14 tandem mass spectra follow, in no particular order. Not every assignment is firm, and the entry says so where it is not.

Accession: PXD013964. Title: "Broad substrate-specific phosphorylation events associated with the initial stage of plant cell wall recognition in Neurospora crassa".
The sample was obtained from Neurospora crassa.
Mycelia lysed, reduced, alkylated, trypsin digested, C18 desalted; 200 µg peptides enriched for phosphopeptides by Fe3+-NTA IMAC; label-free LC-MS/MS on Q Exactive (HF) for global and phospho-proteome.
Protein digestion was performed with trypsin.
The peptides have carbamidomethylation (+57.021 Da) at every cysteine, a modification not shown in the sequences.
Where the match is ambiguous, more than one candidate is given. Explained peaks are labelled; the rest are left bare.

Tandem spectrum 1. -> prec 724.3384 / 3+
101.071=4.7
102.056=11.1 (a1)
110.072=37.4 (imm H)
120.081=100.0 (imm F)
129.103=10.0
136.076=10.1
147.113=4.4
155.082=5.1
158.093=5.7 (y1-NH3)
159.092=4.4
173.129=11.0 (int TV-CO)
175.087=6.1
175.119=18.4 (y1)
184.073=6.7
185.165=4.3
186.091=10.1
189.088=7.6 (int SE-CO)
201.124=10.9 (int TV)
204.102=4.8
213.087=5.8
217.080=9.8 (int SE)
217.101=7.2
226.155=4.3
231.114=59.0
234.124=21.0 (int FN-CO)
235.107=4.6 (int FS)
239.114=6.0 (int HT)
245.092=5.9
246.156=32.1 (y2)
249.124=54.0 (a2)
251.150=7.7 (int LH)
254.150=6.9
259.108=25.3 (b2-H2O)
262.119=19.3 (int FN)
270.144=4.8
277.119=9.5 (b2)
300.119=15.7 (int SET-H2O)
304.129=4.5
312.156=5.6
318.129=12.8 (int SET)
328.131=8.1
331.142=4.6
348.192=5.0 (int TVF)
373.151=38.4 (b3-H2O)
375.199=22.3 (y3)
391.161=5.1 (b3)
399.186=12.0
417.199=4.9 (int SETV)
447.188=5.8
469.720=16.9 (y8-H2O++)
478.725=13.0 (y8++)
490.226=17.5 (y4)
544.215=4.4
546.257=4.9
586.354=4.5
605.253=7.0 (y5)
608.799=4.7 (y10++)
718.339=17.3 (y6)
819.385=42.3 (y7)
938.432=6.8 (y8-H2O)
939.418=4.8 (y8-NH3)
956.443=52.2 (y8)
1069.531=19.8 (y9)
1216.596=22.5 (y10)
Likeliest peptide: EFNFSETVFLHTLDDEAR via the M+1 peak
Confidence: almost certain
Next best: none
PTMs: none | Matched intensity: 77% | Protein: Phenazine biosynthesis PhzC/PhzF protein (NCU11356, A7UWZ8) | Protein's organism: Neurospora crassa | Measured neutral mass: 2169.993 Da (M+1 peak)

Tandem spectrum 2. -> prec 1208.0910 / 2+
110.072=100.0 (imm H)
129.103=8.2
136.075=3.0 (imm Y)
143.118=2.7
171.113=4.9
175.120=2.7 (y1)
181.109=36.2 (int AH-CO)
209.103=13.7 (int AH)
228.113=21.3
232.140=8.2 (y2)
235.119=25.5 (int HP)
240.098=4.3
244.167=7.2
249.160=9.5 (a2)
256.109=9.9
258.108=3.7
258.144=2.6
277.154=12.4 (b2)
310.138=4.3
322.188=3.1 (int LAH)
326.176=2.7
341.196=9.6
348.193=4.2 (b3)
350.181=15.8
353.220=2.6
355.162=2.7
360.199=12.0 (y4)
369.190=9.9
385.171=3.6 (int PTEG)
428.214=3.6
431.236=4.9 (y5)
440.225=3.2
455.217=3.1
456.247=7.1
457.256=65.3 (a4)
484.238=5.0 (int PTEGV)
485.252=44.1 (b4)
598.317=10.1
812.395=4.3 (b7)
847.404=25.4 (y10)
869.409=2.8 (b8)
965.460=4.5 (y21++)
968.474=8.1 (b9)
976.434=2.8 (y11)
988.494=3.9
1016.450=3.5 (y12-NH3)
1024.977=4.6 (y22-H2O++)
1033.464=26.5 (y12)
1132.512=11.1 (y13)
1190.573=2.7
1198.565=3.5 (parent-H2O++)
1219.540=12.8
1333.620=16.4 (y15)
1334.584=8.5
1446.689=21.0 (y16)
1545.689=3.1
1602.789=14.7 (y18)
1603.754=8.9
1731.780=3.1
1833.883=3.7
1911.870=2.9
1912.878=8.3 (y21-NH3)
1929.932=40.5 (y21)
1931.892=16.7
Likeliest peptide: YLAHPTEGVLNSVGEGGSNTAGAGR via the M+1 peak
Confidence: almost certain
Next best: none
PTMs: none | Matched intensity: 73% | Protein: Proteasome regulatory particle (rpn-7, Q7RZ97) | Protein's organism: Neurospora crassa | Measured neutral mass: 2414.167 Da (M+1 peak)

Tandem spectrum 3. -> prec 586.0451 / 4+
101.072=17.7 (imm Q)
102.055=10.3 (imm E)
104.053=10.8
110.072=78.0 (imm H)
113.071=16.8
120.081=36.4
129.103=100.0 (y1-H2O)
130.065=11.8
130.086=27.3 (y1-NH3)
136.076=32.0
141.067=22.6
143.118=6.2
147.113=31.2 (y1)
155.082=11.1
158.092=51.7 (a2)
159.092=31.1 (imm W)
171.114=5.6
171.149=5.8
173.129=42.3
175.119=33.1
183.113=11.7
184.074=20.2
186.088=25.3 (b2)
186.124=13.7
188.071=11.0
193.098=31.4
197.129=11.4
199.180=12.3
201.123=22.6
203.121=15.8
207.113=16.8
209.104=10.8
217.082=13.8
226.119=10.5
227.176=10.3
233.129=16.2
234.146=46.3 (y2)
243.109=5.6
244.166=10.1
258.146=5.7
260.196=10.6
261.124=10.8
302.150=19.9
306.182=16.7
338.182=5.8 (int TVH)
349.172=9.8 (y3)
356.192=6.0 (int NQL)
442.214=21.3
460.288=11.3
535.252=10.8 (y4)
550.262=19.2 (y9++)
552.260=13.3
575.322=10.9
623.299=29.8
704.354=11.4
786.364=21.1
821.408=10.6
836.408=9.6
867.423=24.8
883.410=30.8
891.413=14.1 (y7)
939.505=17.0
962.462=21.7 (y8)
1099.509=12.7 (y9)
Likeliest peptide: NATDGKNQLVTVHALNEWDSK via the M+1 peak
Confidence: more likely than not
Next best: NATDGKN(deam)QLVTVHALNEWDSK - less likely
Either deamidation, or the instrument picked a heavier isotope.
Protein: Eukaryotic translation initiation factor 3 subunit D (NCU07380, Q7S2I2) | Protein's organism: Neurospora crassa | Measured neutral mass: 2340.151 Da (M+1 peak)

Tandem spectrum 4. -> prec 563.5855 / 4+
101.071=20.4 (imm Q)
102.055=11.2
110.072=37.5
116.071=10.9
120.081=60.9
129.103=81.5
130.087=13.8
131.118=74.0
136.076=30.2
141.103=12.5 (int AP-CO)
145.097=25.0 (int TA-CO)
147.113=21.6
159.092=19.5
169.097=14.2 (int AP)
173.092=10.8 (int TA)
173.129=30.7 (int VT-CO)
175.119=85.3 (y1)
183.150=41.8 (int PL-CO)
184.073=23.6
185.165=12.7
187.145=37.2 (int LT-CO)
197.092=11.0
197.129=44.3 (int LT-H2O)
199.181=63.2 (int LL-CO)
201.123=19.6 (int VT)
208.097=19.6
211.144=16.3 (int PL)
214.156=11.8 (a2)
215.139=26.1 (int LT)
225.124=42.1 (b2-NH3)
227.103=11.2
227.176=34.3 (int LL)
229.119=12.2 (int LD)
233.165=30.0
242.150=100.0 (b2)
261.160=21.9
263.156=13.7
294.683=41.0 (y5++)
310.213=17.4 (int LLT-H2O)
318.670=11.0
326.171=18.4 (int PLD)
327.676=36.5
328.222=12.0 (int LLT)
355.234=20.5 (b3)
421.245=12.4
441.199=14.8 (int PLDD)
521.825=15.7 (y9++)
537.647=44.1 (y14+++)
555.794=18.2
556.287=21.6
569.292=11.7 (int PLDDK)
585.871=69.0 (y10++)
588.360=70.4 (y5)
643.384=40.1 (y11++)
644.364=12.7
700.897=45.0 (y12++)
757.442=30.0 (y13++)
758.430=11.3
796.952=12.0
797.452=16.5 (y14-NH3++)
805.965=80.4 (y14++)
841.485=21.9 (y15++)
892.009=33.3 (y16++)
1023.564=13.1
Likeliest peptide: LQLLTAPLDDKLILDGVTRR via the M+1 peak
Confidence: almost certain
Next best: none
PTMs: none | Matched intensity: 66% | Protein: Branched-chain-amino-acid aminotransferase (NCU04292, Q1K779) | Protein's organism: Neurospora crassa | Measured neutral mass: 2250.313 Da (M+1 peak)

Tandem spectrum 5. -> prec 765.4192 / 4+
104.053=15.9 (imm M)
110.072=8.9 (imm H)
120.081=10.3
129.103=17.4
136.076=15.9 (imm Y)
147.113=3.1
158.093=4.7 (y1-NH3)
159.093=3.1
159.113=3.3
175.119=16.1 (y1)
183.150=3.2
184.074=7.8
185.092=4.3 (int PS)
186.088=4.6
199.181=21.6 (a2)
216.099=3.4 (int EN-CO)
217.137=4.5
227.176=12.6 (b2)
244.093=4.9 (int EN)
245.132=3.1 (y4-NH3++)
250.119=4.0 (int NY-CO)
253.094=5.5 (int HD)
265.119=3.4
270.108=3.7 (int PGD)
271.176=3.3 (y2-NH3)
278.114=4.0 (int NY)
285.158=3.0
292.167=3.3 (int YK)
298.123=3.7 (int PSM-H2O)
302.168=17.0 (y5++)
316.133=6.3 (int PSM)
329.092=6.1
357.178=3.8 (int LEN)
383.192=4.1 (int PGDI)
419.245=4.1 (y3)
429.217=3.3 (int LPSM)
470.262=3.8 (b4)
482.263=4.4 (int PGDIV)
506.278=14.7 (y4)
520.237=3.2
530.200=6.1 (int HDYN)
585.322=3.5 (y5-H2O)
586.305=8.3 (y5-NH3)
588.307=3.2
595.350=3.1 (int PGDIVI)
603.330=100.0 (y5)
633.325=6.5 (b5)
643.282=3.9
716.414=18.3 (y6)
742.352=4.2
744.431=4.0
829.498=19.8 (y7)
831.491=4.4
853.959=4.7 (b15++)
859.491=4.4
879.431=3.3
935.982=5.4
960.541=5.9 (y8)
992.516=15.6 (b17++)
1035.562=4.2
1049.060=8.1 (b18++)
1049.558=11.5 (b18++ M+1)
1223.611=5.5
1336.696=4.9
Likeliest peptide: ILENYKPGDIVIVHDYNLMLLPSMLR via the M+2 peak
Confidence: highly likely
Next best: none
PTMs: none | Matched intensity: 77% | Protein: Trehalose-phosphatase (NCU05041, Q7RX47) | Protein's organism: Neurospora crassa | Measured neutral mass: 3057.648 Da (M+2 peak)

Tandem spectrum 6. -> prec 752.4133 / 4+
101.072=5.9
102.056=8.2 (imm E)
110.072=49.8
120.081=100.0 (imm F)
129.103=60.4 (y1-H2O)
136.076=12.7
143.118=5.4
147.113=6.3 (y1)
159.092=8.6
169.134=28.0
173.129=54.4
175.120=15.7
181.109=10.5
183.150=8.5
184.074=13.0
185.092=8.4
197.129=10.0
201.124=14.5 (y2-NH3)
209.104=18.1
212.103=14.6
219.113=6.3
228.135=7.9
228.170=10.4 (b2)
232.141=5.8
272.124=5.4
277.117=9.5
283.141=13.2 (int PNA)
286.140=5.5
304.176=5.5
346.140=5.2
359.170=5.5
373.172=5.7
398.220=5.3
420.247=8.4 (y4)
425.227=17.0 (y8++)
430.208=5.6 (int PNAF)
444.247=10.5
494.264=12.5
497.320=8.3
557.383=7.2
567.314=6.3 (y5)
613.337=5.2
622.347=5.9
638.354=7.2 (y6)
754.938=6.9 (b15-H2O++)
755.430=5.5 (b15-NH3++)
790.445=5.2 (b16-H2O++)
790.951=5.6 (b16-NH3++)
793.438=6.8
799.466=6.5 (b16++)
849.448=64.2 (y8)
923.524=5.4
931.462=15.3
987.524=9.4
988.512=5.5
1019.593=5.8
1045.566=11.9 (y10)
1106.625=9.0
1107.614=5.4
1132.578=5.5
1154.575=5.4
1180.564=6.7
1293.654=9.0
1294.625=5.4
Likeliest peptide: KVPVGTKPLMVFAGTAFESPVPNAFTTAK via the M+1 peak
Confidence: highly likely
Next best: none
PTMs: none | Matched intensity: 43% | Protein: Ribosome production factor 2 homolog (NCU08595, Q7SCN3) | Protein's organism: Neurospora crassa | Measured neutral mass: 3005.624 Da (M+1 peak)

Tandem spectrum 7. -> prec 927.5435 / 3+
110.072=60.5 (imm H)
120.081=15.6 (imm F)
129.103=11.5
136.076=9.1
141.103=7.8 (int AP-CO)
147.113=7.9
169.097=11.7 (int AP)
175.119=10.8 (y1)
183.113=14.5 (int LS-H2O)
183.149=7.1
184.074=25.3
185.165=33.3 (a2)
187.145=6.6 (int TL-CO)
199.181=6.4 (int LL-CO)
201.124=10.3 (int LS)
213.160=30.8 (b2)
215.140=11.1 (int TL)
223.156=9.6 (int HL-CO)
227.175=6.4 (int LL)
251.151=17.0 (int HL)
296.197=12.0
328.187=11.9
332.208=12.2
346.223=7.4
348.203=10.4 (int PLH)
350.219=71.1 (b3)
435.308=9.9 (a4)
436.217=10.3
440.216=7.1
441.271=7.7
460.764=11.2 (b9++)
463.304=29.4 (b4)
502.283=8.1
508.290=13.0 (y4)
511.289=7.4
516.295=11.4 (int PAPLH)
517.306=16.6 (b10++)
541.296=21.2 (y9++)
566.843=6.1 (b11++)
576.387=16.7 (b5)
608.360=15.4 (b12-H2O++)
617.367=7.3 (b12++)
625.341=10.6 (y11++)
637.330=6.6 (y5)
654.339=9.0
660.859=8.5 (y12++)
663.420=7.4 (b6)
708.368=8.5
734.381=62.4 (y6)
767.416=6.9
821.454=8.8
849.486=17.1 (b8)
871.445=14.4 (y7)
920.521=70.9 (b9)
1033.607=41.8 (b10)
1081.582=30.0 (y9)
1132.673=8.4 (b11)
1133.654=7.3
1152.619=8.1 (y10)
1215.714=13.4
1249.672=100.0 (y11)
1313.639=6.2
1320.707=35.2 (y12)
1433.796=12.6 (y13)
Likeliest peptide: LVHLLSADALVTLIAPAPLHPEVSFR via the M+1 peak
Confidence: almost certain
Next best: none
PTMs: none | Matched intensity: 82% | Protein: precorrin-2 dehydrogenase (NCU07585, Q7SBH1) | Protein's organism: Neurospora crassa | Measured neutral mass: 2779.609 Da (M+1 peak)

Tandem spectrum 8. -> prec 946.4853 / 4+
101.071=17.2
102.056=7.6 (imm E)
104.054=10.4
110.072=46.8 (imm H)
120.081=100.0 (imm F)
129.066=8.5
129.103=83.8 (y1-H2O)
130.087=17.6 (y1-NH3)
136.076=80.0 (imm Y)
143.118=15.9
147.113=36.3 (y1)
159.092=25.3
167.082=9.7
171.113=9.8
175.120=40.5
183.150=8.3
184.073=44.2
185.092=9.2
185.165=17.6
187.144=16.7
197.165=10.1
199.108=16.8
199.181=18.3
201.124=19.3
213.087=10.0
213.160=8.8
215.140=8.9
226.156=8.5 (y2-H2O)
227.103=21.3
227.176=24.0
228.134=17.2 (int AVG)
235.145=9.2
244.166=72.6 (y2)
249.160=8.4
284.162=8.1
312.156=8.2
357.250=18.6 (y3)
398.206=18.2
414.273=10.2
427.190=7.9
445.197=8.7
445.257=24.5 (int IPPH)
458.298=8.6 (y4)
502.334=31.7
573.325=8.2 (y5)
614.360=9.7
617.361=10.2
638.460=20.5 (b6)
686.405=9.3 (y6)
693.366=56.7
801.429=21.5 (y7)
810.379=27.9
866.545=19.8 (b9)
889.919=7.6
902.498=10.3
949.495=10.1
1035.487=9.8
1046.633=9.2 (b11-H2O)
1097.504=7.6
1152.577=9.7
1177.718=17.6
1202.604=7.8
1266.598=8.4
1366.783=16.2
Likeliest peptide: KILIAVGGNPTIPPHIPGSEYGTN(deam)SDGFFDIDTLPK via the M+1 peak
Confidence: more likely than not
Next best: KILIAVGGNPTIPPHIPGSEYGTNSDGFFDIDTLPK via the M+2 peak - less likely
Either deamidation, or the instrument picked a heavier isotope.
Protein: Glutathione reductase (gtr-1, Q873E8) | Protein's organism: Neurospora crassa | Measured neutral mass: 3781.912 Da (M+1 peak)

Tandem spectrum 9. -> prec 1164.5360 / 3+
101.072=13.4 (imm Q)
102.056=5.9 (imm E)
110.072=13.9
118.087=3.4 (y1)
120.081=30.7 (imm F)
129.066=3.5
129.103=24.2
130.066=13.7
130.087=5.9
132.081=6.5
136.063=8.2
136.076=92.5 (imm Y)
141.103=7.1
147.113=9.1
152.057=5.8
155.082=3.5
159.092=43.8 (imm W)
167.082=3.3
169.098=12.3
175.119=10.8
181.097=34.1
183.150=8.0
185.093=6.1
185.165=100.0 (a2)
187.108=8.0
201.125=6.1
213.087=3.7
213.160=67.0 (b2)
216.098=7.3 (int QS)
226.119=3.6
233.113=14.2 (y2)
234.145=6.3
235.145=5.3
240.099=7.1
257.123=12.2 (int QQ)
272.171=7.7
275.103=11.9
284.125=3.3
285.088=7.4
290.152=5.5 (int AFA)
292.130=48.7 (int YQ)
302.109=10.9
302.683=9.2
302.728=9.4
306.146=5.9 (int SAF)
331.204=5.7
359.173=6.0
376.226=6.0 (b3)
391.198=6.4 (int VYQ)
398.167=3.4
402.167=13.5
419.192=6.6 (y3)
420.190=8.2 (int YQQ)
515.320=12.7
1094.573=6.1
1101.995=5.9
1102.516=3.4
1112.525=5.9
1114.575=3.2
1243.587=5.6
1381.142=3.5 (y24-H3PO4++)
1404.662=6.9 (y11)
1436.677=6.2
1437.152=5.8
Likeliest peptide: IVYQQSAFAALS(ph)PKEEEDERELVETEWDV via the M+1 peak
Confidence: more likely than not
Next best: none
Measured neutral mass: 3490.586 Da (M+1 peak)

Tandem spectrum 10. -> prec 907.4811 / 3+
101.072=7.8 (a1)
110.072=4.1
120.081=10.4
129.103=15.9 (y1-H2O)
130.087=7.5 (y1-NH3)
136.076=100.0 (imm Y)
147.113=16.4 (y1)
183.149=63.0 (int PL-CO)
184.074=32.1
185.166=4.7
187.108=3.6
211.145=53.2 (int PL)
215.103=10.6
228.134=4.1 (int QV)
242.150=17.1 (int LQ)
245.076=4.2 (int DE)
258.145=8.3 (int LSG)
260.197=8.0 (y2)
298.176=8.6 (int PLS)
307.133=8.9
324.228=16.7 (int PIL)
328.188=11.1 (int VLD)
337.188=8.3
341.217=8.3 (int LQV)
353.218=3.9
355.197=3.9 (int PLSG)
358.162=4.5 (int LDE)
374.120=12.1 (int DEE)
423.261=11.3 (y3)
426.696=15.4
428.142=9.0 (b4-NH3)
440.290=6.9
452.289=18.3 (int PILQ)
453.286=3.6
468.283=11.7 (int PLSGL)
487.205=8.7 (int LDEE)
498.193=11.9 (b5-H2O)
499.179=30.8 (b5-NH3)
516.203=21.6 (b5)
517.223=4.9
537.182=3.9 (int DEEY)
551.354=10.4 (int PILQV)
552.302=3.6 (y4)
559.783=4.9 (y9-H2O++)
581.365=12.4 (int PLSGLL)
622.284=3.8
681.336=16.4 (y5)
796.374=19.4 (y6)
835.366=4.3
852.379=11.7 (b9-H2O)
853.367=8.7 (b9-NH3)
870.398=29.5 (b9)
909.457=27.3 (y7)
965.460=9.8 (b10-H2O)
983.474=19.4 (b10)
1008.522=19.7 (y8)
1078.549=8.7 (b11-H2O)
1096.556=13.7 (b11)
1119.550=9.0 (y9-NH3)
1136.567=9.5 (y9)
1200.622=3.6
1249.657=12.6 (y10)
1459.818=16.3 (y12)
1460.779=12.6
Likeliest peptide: QSDNAPLSGLLYPILQVLDEEYLK via the M+2 peak
Confidence: almost certain
Next best: none
PTMs: none | Matched intensity: 84% | Protein: Tyrosine--tRNA ligase (NCU07755, Q7S1S3) | Protein's organism: Neurospora crassa | Measured neutral mass: 2719.421 Da (M+2 peak)

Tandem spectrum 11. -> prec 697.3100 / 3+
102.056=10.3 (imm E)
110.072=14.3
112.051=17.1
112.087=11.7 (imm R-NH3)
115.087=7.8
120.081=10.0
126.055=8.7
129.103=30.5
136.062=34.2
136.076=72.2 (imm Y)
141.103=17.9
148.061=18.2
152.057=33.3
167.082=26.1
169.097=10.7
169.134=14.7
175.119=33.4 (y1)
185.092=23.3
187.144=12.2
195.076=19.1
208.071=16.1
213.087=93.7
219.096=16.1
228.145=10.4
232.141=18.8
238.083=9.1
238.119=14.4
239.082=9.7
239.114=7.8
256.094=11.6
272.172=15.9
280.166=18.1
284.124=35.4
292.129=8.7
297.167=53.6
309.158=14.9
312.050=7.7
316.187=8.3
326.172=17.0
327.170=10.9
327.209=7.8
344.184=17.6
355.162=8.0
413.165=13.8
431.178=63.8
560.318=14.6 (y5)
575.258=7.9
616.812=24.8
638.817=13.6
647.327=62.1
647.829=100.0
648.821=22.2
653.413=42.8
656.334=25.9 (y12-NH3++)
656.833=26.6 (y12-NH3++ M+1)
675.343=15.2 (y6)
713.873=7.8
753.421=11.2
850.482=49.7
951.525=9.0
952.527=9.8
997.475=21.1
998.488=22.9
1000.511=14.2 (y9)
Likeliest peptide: YS(ph)PSSGTKAEPDLDAVSQR via the M+2 peak
Confidence: less likely
Next best: YSPS(ph)SGTKAEPDLDAVSQR via the M+2 peak - less likely; YSPSS(ph)GTKAEPDLDAVSQR via the M+2 peak - less likely
Same sequence; the site is what is uncertain.
Measured neutral mass: 2088.908 Da (M+2 peak)

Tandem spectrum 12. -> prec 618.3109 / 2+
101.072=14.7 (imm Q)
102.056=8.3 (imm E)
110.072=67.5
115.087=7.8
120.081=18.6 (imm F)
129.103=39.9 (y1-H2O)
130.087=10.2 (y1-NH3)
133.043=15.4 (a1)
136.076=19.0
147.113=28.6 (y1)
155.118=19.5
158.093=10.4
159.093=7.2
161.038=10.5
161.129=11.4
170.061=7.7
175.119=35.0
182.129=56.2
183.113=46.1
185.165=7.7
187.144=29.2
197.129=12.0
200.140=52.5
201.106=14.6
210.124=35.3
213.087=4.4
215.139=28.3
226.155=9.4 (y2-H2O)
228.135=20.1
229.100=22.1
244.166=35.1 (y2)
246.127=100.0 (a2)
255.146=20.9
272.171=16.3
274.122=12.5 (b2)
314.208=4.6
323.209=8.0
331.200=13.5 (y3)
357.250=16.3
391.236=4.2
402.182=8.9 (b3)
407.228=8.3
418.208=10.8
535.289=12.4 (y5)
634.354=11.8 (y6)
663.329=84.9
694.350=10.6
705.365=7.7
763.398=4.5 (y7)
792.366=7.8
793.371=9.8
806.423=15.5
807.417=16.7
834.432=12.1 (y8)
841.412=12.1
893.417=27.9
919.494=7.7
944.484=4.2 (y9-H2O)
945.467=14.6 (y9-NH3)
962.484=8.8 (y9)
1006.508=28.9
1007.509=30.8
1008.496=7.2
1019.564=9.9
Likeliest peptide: CIQAEVGFSPK
Confidence: almost certain
Next best: none
PTMs: only the fixed ones | Matched intensity: 30% | Protein: Ser/Thr protein phosphatase (NCU00665, Q7SHY7) | Protein's organism: Neurospora crassa | Measured neutral mass: 1234.607 Da

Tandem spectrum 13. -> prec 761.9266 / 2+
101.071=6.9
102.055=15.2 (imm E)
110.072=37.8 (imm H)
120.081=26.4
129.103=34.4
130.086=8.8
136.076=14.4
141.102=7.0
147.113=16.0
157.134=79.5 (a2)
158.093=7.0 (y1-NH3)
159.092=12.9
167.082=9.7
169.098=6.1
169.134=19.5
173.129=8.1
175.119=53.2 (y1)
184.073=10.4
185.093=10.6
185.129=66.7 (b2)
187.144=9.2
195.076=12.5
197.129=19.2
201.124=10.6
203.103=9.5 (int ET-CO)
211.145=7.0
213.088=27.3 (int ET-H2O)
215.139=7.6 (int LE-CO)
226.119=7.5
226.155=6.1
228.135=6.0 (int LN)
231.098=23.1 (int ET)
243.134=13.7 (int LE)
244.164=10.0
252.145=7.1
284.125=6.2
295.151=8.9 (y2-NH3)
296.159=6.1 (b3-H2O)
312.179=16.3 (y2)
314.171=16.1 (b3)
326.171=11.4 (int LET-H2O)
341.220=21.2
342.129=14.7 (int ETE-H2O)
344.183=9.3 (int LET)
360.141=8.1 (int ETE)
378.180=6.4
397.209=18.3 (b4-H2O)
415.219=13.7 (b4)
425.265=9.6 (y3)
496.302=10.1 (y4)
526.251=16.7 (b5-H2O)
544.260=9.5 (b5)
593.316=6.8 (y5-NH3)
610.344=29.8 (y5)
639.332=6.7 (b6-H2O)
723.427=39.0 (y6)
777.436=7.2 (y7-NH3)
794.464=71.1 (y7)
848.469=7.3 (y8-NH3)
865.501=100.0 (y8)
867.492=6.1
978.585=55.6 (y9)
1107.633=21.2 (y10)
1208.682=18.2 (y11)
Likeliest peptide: ALETELAALNALHR via the M+1 peak
Confidence: almost certain
Next best: none
PTMs: none | Matched intensity: 73% | Protein: F-box domain-containing protein (NCU07746, Q7S1T2) | Protein's organism: Neurospora crassa | Measured neutral mass: 1521.839 Da (M+1 peak)

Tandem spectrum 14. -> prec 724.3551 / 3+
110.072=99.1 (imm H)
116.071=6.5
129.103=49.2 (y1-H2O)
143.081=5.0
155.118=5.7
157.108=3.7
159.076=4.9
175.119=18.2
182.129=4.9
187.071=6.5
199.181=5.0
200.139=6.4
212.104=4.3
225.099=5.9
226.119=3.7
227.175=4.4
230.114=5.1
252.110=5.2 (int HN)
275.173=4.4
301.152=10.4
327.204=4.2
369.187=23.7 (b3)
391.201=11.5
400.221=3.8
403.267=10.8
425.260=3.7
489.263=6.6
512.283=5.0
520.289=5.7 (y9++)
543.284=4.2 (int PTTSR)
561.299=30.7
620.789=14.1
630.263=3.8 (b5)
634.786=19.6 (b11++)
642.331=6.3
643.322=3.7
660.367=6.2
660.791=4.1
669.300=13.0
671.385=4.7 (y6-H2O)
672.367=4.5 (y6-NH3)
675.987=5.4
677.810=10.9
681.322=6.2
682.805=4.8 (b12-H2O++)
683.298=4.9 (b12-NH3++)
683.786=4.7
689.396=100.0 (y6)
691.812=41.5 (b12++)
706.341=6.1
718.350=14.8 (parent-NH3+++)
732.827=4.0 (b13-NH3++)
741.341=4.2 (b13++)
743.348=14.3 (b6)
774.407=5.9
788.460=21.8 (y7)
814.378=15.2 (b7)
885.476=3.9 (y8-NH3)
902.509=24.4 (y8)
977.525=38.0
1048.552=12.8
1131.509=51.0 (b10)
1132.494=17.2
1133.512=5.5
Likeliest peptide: RPDCTLATTDHNVPTTSRK via the M+1 peak
Confidence: highly likely
Next best: none
PTMs: only the fixed ones | Matched intensity: 61% | Protein: 3-isopropylmalate dehydratase (leu-2, Q7RZ87) | Protein's organism: Neurospora crassa | Measured neutral mass: 2170.043 Da (M+1 peak)